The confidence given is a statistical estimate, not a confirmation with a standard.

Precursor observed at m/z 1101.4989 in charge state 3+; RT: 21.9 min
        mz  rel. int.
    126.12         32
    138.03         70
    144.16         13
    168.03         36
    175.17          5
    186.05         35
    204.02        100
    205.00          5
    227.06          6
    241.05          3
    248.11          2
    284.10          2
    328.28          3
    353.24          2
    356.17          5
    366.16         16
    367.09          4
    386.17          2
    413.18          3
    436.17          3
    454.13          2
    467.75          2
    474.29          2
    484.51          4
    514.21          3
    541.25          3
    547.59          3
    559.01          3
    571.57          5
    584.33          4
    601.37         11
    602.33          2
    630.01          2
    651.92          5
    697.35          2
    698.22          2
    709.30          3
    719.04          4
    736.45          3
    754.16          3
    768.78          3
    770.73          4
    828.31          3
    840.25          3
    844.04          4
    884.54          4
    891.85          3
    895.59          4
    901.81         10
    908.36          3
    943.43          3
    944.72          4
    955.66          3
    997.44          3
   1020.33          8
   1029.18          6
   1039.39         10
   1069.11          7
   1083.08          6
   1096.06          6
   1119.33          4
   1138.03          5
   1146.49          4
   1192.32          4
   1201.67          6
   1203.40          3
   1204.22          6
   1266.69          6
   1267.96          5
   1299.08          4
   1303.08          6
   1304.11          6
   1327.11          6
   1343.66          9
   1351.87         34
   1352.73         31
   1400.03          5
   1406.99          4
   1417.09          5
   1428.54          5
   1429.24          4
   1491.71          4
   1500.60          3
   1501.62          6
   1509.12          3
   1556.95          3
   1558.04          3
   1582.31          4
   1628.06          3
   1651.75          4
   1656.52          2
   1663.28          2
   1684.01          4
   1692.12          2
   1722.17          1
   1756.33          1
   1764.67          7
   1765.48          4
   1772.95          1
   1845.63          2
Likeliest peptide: TSGPEEPAENQEETENEETSTNEAKSPVLR
Reliability: 90%
Could also be: none
Molecular formula: C133H212N38O60 | Monoisotopic mass: 3301.4706 Da | Error: +1.3 ppm | Matched intensity: 10% | Backbone bonds with an ion: 4 of 29 | Observed mass: 3301.475 Da | Order taken from the database: T1-E6, P7-T19, S20-S26, P27-L29
Marked peaks:
1351.87 y24²⁺
601.37 b6 or y11²⁺
901.81 y24³⁺
1201.67 y11
175.17 y1
484.51 y4
454.13 b5-H2O

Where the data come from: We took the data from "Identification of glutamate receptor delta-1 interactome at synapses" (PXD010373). Organism of origin: Mus musculus. The sample: strain: Swiss; material: brain synaptic membrane fraction; time: postnatal day 15; extract: immunoprecipitation, on-bead tryptic digest. Cleaved with trypsin. Spectra were recorded on Orbitrap Fusion Lumos using HCD fragmentation. Expect fragment mass errors of up to 0.5 m/z.